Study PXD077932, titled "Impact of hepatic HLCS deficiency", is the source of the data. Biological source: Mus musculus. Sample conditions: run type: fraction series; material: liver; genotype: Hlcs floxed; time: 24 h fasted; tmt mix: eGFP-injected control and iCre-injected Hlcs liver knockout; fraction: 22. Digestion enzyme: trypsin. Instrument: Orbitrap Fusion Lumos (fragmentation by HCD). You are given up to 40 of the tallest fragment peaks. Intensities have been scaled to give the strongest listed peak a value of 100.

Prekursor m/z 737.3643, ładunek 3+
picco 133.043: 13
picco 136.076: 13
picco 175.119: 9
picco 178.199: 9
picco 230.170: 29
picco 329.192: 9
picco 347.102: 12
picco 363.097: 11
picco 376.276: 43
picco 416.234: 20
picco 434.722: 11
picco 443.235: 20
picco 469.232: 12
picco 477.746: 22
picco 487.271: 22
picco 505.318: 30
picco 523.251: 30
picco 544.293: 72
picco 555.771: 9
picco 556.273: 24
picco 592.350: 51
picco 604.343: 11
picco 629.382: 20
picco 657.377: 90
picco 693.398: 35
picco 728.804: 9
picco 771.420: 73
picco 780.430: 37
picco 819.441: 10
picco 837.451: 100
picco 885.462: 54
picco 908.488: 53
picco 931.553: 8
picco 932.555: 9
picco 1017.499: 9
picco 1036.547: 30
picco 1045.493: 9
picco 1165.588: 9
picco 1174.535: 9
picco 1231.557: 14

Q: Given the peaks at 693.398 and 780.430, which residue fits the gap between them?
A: The match is serine (S): gap 87.032, residue mass 87.032.

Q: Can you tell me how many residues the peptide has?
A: It contains 18 residues.

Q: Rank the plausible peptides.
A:
#1 (+229.16)-ADAGLNNC(+57.02)EGAAGSTSEK(+229.16), probability 99%

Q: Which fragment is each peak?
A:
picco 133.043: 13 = Imm-C(cam)
picco 136.076: 13 = ?
picco 175.119: 9 = ?
picco 178.199: 9 = ?
picco 230.170: 29 = whole tag
picco 329.192: 9 = ?
picco 347.102: 12 = internal-C(+57.02)EG
picco 363.097: 11 = ?
picco 376.276: 43 = y(1)
picco 416.234: 20 = b(2)
picco 434.722: 11 = ?
picco 443.235: 20 = ?
picco 469.232: 12 = ?
picco 477.746: 22 = ?
picco 487.271: 22 = b(3)
picco 505.318: 30 = y(2)
picco 523.251: 30 = ?
picco 544.293: 72 = b(4)
picco 555.771: 9 = ?
picco 556.273: 24 = ?
picco 592.350: 51 = y(3)
picco 604.343: 11 = ?
picco 629.382: 20 = a(5)
picco 657.377: 90 = b(5)
picco 693.398: 35 = y(4)
picco 728.804: 9 = ?
picco 771.420: 73 = b(6)
picco 780.430: 37 = y(5)
picco 819.441: 10 = y(6)-18
picco 837.451: 100 = y(6)
picco 885.462: 54 = b(7)
picco 908.488: 53 = y(7)
picco 931.553: 8 = ?
picco 932.555: 9 = ?
picco 1017.499: 9 = a(8)
picco 1036.547: 30 = y(9)
picco 1045.493: 9 = b(8)
picco 1165.588: 9 = y(10)
picco 1174.535: 9 = b(9)
picco 1231.557: 14 = b(10)

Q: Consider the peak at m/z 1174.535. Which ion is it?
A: Ion b(9) is the peak at m/z 1174.535: the first 9 residues (ADAGLNNCE), charge 1+.

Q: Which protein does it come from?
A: AN1-type zinc finger protein 5 (Zfand5, O88878), residues 69 to 86.